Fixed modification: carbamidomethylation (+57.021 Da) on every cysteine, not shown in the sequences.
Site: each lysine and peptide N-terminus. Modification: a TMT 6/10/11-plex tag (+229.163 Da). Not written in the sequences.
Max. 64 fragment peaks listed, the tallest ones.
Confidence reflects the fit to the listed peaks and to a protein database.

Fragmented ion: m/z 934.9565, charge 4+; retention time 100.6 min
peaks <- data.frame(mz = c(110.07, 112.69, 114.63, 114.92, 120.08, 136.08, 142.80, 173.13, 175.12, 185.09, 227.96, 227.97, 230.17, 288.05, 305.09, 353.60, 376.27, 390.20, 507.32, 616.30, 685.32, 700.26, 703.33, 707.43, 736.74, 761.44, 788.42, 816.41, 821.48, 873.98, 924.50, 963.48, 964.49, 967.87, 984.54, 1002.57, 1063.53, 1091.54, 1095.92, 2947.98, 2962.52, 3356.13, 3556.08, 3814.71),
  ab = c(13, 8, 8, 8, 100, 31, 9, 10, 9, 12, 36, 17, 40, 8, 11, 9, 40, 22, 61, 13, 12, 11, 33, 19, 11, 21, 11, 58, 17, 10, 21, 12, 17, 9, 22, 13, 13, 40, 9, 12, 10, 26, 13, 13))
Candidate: CPESLFQPSFLGM[Oxidation]ESCGIHETVYNSIMK at M+1 [70%]; alternatively CPESLFQP[Oxidation]SFLGMESCGIHETVYNSIMK at M+1 [10%]; alternatively CPESLFQPSFLGMESCGIH[Oxidation]ETVYNSIMK at M+1 [5%]
Explained peaks, taking the likeliest candidate: Imm-H (110.07); Imm-F (120.08); Imm-Y (136.08); internal PS (185.09); tag ion (230.17); internal SCG (305.09); y1 (376.27); b1 (390.20); y2 (507.32); b3 (616.30); b4-H2O (685.32); b4 (703.33); y4 (707.43); a5 (788.42); b5 (816.41); y5 (821.48); b6 (963.48); b6 13C (964.49); y6 (984.54); b7 (1091.54)

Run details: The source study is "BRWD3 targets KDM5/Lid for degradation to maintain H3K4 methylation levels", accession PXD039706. Sample source (organism): Drosophila melanogaster. Conditions of this sample: material: embryos; time: 18-24 h after egg laying; extract: anti-HA immunoprecipitation; mixed conditions: BRWD3-HA IP and Oregon-R control IP, 3 replicates each. The peptides come from proteins digested with trypsin. Acquired on Orbitrap Fusion with HCD.